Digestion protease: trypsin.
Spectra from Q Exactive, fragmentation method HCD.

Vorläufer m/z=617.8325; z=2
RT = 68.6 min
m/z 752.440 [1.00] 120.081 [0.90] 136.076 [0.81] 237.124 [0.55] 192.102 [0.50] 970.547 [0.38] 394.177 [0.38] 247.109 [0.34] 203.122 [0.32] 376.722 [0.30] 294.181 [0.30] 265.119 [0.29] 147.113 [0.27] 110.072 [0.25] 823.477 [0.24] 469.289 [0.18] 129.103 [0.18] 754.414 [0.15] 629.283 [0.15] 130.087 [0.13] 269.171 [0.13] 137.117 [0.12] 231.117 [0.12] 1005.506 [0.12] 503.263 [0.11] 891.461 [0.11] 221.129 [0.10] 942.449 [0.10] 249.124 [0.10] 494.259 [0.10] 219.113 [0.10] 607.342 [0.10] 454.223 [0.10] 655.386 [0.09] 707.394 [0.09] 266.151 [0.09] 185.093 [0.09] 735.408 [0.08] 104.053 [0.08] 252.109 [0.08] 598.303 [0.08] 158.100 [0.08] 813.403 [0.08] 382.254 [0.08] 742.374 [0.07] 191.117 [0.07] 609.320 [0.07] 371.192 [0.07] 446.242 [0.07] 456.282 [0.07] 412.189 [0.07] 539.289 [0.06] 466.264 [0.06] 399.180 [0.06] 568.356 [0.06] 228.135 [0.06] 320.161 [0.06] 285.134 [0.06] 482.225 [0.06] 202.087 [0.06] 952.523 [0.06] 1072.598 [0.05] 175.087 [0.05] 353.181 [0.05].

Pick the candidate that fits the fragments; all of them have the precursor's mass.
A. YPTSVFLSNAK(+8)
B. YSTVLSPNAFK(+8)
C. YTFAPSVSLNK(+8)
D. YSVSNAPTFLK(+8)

It's C: YTFAPSVSLNK(+8). Tally of matched b and y ions: 0 for A, 0 for B, 11 for C and 0 for D.

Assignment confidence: 99%
Fragment matches:
- 752.440: y7
- 120.081: F immonium
- 136.076: Y immonium
- 237.124: a2
- 970.547: y9
- 394.177: b3-H2O
- 247.109: b2-H2O
- 376.722: y7^2
- 265.119: b2
- 823.477: y8
- 469.289: y4
- 269.171: y2
- 137.117: y1-H2O
- 221.129: TF-CO internal
- 249.124: TF internal
- 219.113: FA internal
- 655.386: y6
- 185.093: PS internal
- 735.408: y7-NH3
- 382.254: y3
- 191.117: FA-CO internal
- 609.320: precursor-NH3^2
- 371.192: PSVS internal
- 412.189: b3
- 568.356: y5
- 228.135: LN internal
- 320.161: TFA internal
- 952.523: y9-H2O